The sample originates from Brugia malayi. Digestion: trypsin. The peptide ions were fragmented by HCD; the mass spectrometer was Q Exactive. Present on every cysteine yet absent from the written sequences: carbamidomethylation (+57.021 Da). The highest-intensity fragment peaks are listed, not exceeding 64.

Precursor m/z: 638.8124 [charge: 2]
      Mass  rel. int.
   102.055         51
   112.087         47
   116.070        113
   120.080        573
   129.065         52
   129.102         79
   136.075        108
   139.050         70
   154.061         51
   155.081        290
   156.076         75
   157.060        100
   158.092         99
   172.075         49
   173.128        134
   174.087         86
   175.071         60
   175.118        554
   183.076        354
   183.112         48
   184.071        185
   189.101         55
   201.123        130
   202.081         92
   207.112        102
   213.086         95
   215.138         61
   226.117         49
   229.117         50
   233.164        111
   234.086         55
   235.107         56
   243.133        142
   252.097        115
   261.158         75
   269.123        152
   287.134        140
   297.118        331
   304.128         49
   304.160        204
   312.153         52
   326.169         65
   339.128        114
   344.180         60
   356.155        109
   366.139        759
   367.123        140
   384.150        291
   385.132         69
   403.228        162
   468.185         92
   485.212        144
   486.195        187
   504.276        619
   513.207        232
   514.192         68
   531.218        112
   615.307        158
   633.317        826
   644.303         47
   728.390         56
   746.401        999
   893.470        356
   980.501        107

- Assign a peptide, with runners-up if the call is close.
  [Gln->pyro-Glu]-QANSFLETVER [firm, 99%]

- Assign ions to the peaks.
  102.06: immonium E | 112.09: immonium R-NH3 | 120.08: immonium F | 155.08: a2 | 158.09: y1-NH3 | 173.13: internal TV-CO | 174.09: internal NS-CO | 175.12: y1 | 183.08: b2 | 183.11: internal TV-H2O | 184.07: internal NS-H2O | 201.12: internal TV | 202.08: internal NS | 207.11: internal SF-CO | 215.14: internal LE-CO | 229.12: internal VE | 233.16: internal FL-CO | 235.11: internal SF | 243.13: internal LE | 261.16: internal FL | 269.12: a3 | 287.13: y2-NH3 | 297.12: b3 | 304.16: y2 | 326.17: internal LET-H2O | 344.18: internal LET | 356.16: a4 | 366.14: b4-H2O | 367.12: b4-NH3 | 384.15: b4 | 403.23: y3 | 504.28: y4 | 513.21: b5-H2O | 514.19: b5-NH3 | 531.22: b5 | 615.31: y5-H2O | 633.32: y5 | 644.30: b6 | 728.39: y6-H2O | 746.40: y6 | 893.47: y7 | 980.50: y8

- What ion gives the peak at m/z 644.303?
  m/z 644.303, ion b6, the first 6 residues (QANSFL), charge 1+.

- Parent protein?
  BMA-COL-121 (bma-col-121, A0A0H5SA59), residues 82 to 92.

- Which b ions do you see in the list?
  b2, b3, b4, b5 and b6.

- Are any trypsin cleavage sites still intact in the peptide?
  None were missed.